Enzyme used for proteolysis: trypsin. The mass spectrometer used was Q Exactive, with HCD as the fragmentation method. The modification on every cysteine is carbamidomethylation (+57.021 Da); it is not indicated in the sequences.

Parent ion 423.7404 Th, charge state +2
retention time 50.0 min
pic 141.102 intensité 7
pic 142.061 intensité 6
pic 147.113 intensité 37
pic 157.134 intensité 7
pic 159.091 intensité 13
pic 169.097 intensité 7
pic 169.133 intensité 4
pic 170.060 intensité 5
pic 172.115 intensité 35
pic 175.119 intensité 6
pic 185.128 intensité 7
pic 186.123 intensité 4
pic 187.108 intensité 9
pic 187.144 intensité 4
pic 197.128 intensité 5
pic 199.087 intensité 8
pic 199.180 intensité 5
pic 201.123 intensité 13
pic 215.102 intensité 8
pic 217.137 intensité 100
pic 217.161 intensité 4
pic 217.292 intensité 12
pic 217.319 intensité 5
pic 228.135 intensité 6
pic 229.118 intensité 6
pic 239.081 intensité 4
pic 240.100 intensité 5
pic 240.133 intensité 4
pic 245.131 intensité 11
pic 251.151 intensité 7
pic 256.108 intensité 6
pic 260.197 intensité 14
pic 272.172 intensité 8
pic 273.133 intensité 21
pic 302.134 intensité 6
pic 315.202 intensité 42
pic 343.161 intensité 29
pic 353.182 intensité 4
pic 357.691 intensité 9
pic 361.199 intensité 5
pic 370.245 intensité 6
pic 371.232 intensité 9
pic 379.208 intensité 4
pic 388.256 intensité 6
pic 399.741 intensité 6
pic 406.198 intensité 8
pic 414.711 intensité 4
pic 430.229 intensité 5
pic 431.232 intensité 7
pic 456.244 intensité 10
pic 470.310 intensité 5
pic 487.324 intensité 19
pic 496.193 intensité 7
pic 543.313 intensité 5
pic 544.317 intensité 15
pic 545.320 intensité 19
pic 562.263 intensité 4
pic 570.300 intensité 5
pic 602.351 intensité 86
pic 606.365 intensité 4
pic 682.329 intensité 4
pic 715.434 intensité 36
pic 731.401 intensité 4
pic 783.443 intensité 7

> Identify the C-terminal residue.
It is lysine (K).

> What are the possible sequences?
MIDVQIK
Conf.: almost certain, 99%

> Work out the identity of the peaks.
y1 = 147.113, int. DV-28 = 187.108, int. ID-28 = 201.123, int. DV = 215.102, a2 = 217.137, int. VQ = 228.135, int. ID = 229.118, b2 = 245.131, y2 = 260.197, int. DVQ = 343.161, y3-18 = 370.245, y3-17 = 371.232, y3 = 388.256, int. IDVQ = 456.244, y4 = 487.324, y5 = 602.351, y6 = 715.434

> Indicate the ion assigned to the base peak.
You are looking at a2 at m/z 217.137, which corresponds to the first 2 residues (MI), charge 1+, minus CO.

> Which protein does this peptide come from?
18S rRNA (guanine-N(7))-methyltransferase (BUD23, Q58DP0), residues 32 to 38.